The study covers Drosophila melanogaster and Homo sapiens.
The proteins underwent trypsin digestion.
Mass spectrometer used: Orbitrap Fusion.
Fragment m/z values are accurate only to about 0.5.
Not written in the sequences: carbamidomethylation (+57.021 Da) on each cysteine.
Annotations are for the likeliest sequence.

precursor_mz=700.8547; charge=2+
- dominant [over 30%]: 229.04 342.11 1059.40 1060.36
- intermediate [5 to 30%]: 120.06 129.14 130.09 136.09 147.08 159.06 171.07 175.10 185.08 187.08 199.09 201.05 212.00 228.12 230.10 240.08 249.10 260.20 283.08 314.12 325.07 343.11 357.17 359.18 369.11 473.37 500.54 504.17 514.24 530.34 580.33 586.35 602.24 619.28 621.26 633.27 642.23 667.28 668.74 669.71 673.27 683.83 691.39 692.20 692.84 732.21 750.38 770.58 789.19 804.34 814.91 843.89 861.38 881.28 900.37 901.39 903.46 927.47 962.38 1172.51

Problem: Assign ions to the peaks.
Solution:
175.10 → y(1) +R
504.17 → y(4) +EIS
633.27 → y(5) +E
732.21 → y(6) +V
861.38 → y(7) +E
962.38 → y(8) +T
1059.40 → y(9) +P
530.34 → y(9)²⁺
1172.51 → y(10) +L
229.04 → b(2) +NN
342.11 → b(3) +L
357.17 → y(3)-H2O
212.00 → b(2)-NH3
325.07 → b(3)-NH3
750.38 → b(7)-H2O
201.05 → a(2)
314.12 → a(3)
1060.36 → y(9) M+1

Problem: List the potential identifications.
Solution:
- NNLPTEVEEISR (99%)

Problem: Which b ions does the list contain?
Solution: b2 and b3.

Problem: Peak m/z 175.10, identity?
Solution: The peak at m/z 175.10 is assigned to y(1), which represents the last residue (R), charge 1+.

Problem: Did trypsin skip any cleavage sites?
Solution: No missed sites.